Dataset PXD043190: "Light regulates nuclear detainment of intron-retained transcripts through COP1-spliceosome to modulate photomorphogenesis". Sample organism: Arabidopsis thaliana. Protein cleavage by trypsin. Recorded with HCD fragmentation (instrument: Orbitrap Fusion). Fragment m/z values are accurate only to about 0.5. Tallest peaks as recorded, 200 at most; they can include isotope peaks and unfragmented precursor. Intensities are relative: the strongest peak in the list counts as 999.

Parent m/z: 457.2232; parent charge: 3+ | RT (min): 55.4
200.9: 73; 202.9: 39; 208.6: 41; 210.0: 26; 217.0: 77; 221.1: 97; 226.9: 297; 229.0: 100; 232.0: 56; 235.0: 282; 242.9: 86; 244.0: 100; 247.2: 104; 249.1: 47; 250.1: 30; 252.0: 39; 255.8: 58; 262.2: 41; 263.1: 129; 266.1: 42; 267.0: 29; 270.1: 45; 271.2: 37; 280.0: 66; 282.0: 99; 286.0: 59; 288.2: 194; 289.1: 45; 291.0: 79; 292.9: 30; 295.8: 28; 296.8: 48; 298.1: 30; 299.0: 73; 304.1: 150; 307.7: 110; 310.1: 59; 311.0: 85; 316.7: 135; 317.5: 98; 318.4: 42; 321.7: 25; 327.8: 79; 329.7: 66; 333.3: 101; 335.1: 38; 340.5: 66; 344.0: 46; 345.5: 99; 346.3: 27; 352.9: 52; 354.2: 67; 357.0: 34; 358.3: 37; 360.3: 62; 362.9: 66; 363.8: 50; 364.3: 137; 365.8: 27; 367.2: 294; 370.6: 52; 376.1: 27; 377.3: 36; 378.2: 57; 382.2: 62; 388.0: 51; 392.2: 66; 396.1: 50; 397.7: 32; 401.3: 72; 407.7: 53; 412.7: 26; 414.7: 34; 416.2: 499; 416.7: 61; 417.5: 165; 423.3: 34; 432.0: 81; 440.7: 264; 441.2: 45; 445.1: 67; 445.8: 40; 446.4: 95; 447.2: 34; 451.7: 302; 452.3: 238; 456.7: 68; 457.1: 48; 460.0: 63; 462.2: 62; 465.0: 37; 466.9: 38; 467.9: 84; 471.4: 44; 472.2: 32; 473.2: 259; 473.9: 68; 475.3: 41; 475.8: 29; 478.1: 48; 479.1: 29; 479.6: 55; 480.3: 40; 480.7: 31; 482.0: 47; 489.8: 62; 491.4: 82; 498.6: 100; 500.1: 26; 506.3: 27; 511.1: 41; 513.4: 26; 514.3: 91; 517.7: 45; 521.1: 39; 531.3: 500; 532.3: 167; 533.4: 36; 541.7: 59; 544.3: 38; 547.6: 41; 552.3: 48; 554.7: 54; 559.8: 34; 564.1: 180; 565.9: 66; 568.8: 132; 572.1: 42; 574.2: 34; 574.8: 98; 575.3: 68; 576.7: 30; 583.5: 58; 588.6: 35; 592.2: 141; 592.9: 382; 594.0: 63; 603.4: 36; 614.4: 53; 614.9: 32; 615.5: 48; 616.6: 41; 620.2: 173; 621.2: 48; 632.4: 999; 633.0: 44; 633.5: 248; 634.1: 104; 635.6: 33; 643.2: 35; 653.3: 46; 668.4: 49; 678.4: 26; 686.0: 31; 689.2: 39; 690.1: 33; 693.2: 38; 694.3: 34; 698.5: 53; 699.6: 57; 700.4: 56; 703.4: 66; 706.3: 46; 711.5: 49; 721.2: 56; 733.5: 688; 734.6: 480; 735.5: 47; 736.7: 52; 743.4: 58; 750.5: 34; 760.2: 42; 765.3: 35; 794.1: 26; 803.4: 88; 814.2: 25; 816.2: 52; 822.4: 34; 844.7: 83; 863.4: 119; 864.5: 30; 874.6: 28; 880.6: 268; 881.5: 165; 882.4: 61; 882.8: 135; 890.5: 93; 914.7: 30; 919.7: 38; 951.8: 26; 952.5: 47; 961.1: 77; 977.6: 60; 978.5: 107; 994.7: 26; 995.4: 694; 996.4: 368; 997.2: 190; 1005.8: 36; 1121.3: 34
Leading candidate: WGMDFTTDKLR
Est. probability: 99%
Mods: none; Molecular formula: C61H92N16O18S; Theoretical neutral mass: 1368.6496 Da; Precursor error: -1.3 ppm; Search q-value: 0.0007; Precursor neutral mass: 1368.648 Da; Specificity: one end was not made by the enzyme; Order taken from the database: L10-R11
Marked peaks: y2 288.2, y3 416.2, y4 531.3, y5 632.4, y5 2+ 316.7, y6 733.5, y6 2+ 367.2, y7 880.6, y7 2+ 440.7, y8 995.4, y9 2+ 564.1, y10 2+ 592.2, b2 244.0, y4-NH3 514.3, y5-H2O 2+ 307.7, y7-NH3 863.4, y4 13C 532.3, y7-NH3 13C 864.5, y7 13C 881.5, y8 13C 996.4